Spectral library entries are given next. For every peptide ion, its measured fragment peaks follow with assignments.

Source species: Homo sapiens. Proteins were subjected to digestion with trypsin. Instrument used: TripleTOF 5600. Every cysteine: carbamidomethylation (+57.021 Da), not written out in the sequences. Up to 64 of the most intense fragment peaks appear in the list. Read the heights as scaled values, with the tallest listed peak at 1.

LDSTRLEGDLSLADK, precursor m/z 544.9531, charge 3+
84.083	0.047
86.099	0.513 "immonium L/I"
147.118	0.061
173.125	0.048
183.114	0.108
199.184	0.101
200.183	0.060
201.124	0.315 "a(2)+"
204.134	0.054
227.171	0.090
229.122	0.160 "b(2)+"
262.138	0.102 "y(2)+"
262.153	0.047
300.153	0.050 "internal-LEG"
333.178	0.158 "y(3)+"
358.215	0.053
533.277	0.065
533.299	0.177 "y(5)+"
561.328	0.063
573.287	0.054
587.304	0.053
631.347	0.058
631.375	0.060
632.324	0.054
646.390	0.134
659.341	0.069
659.371	0.051
702.343	0.051
702.861	0.829 "y(13)++"
702.888	0.664
731.404	0.073
731.429	0.141
751.365	0.101
751.391	0.127 "y(14)-H2O++"
759.350	0.076
759.376	0.083
760.353	0.102
760.392	1.000 "y(14)++"
760.871	0.130
789.478	0.108
805.438	0.056
818.404	0.051
818.448	0.086
861.464	0.069
862.451	0.268
874.359	0.051
874.393	0.115
874.427	0.064
947.458	0.064 "y(9)+"
959.505	0.065
975.534	0.090
987.465	0.115 "b(9)+"
987.500	0.054
1044.560	0.047
1056.518	0.054
1060.535	0.047 "y(10)+"
1074.524	0.079
1143.598	0.089
1159.600	0.075 "a(11)+"
1187.605	0.072 "b(11)+"
1230.666	0.050
1258.589	0.083
1258.671	0.071
Match confidence: high, 99%

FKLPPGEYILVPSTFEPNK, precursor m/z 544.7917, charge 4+
86.099	0.446 "immonium L/I"
120.086	0.474
129.102	0.232 "y(1)-H2O+"
136.076	0.232 "immonium Y"
187.148	0.155
199.180	0.338
212.104	0.286
227.175	0.187
229.128	0.162
249.163	0.258
261.157	0.265 "y(2)+"
276.170	0.232 "b(2)+"
277.155	0.309
341.189	0.155
353.172	0.155
358.203	1.000 "y(3)+"
358.220	0.521
367.230	0.155
371.234	0.279
381.183	0.457
385.258	0.188
389.263	0.206
442.222	0.261
451.240	0.181
456.285	0.214
460.237	0.338 "y(8)++"
469.239	0.347 "y(4)-H2O+"
487.246	0.213 "y(4)+"
523.297	0.158 "b(9)++"
534.261	0.155
562.244	0.155
569.378	0.207
629.338	0.412
634.330	0.289 "y(5)+"
640.363	0.265
656.337	0.309
657.313	0.415
673.355	0.240 "internal-PGEYIL"
717.356	0.239 "y(6)-H2O+"
735.374	0.314 "y(6)+"
769.384	0.232
769.429	0.387 "b(7)+"
770.401	0.309
781.320	0.445
785.432	0.213
793.414	0.272
813.401	0.283
822.386	0.366 "y(7)+"
822.415	0.321
832.389	0.239
869.443	0.155
883.398	0.169
884.424	0.180
901.453	0.366 "y(8)-H2O+"
919.427	0.518
919.455	0.457 "y(8)+"
919.472	0.352
926.491	0.176
932.452	0.180
932.494	0.492 "b(8)+"
1045.546	0.286
1045.603	0.265
1046.570	0.232
1159.654	0.180
Match confidence: high, 99%

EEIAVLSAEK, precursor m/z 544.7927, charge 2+
84.085	0.270
86.100	0.695
102.058	0.391
110.071	0.258
129.102	0.598 "y(1)-H2O+"
136.076	0.258
175.122	0.738
200.145	0.438
253.080	0.734
259.092	0.348 "b(2)+"
259.108	0.343
274.188	0.386
281.077	0.926
284.200	0.238
326.181	0.301
354.171	0.434 "b(3)-H2O+"
371.240	0.227
375.241	1.000
377.204	0.276
425.203	0.648 "b(4)-H2O+"
431.194	0.215
434.228	0.562 "y(4)+"
438.279	0.215
490.263	0.441
502.295	0.215
504.268	0.429
505.279	0.477
507.266	0.270
515.331	0.601
519.334	0.399
536.276	0.301 "p-NH3++"
547.287	0.343
547.316	0.738 "y(5)+"
553.290	0.215
569.284	0.227
570.767	0.227
575.842	0.226
618.321	0.754
622.322	0.343
633.345	0.215
634.322	0.215
644.385	0.735
646.355	0.298
646.385	0.476 "y(6)+"
675.326	0.398
717.408	0.695 "y(7)+"
724.345	0.258
767.358	0.269
804.369	0.317
805.381	0.343
806.362	0.343
806.457	0.258
807.413	0.348
807.455	0.566
808.427	0.360
830.482	0.348 "y(8)+"
830.529	0.343
917.420	0.227
918.468	0.343
989.495	0.238
1080.611	0.343
Match confidence: high, 99%